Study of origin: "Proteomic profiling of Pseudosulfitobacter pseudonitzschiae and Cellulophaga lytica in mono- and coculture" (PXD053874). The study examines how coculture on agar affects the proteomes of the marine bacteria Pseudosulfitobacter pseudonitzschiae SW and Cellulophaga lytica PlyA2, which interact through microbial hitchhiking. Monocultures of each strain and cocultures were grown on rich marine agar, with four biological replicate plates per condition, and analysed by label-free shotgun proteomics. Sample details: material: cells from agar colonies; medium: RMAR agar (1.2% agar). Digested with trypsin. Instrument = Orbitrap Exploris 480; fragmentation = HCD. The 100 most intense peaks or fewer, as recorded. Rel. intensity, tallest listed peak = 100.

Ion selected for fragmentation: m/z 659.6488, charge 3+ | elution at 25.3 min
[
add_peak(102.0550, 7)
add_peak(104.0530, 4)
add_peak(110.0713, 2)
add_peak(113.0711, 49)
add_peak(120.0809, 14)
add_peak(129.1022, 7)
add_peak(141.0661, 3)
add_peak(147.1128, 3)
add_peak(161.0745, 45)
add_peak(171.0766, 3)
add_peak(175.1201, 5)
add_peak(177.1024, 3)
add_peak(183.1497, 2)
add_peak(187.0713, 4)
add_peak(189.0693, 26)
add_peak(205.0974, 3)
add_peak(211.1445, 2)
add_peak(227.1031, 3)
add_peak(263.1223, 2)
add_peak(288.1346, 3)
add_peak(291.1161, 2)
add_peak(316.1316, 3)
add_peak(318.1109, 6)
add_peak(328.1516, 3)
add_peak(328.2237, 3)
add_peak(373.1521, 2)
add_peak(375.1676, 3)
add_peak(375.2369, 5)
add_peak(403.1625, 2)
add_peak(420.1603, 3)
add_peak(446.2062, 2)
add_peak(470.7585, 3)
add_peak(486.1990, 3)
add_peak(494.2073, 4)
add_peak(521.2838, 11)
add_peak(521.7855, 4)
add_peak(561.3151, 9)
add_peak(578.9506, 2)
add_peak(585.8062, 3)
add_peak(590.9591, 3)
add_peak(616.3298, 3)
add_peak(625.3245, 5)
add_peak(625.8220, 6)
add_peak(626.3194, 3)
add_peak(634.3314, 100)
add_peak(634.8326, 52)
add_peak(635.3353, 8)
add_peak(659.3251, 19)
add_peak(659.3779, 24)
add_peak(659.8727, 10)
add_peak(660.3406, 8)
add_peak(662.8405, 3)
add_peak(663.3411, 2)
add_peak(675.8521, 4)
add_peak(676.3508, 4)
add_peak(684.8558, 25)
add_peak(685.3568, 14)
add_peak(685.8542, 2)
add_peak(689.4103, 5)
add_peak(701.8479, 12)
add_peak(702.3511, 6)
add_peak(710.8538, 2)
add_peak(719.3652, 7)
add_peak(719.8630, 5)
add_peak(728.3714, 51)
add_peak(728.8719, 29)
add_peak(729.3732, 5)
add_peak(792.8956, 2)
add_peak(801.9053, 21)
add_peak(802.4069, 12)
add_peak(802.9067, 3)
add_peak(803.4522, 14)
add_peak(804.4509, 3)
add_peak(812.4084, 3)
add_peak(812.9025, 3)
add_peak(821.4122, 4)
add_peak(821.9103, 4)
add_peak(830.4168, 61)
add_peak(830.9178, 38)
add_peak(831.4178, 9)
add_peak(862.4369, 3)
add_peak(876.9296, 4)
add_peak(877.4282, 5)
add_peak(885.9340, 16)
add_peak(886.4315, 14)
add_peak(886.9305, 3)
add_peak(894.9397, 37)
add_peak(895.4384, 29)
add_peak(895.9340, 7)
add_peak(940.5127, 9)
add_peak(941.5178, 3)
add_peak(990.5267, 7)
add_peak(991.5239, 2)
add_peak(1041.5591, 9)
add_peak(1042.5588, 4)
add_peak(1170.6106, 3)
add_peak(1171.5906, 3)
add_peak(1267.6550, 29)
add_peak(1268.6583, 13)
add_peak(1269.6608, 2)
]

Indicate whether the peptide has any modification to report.
Nope.

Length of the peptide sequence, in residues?
Number of residues: 17.

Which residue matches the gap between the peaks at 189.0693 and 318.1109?
Gap: 129.0416 | Match: glutamate (E) | Residue mass: 129.0426

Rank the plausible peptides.
  GMEGFSTPETHNKWSLR	0.99

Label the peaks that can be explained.
634.3314 y10^2+; 830.4168 y14^2+; 634.8326 y10^2+ isotope; 728.3714 y12^2+; 161.0745 a2; 830.9178 y14^2+ isotope; 894.9397 y15^2+; 1267.6550 y10; 728.8719 y12^2+ isotope; 895.4384 y15^2+ isotope; 189.0693 b2; 684.8558 y11^2+; 801.9053 y13^2+; 885.9340 y15-18^2+; 120.0809 imm. F; 886.4315 y15-18^2+ isotope; 685.3568 y11^2+ isotope; 803.4522 y6; 1268.6583 y10 isotope; 802.4069 y13^2+ isotope; 521.2838 y8^2+; 940.5127 y7; 561.3151 y4; 1041.5591 y8; 831.4178 y14^2+ 2nd isotope; 635.3353 y10^2+ 2nd isotope; 102.0550 imm. E; 895.9340 y15^2+ 2nd isotope; 719.3652 y12-18^2+; 318.1109 b3; 625.8220 y10-17^2+; 175.1201 y1; 689.4103 y5; 375.2369 y3; 729.3732 y12^2+ 2nd isotope; 625.3245 y10-18^2+; 719.8630 y12-18^2+ isotope; 821.4122 y14-18^2+; 675.8521 y11-18^2+; 187.0713 internal-EG; 1042.5588 y8 isotope; 521.7855 y8^2+ isotope; 676.3508 y11-18^2+ isotope; 821.9103 y14-18^2+ isotope; 104.0530 imm. M; 177.1024 internal-GF-28; 1170.6106 y9; 941.5178 y7 isotope; 205.0974 internal-GF; 227.1031 internal-PE; 804.4509 y6 isotope; 585.8062 y9^2+; 886.9305 y15-18^2+ 2nd isotope; 470.7585 y7^2+; 802.9067 y13^2+ 2nd isotope; 626.3194 y10-17^2+ isotope; 328.1516 internal-TPE; 792.8956 y13-18^2+; 110.0713 imm. H; 685.8542 y11^2+ 2nd isotope; 1269.6608 y10 2nd isotope

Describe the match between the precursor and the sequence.
The calculated m/z equals 659.6476; accordingly, the error equals +1.8 ppm.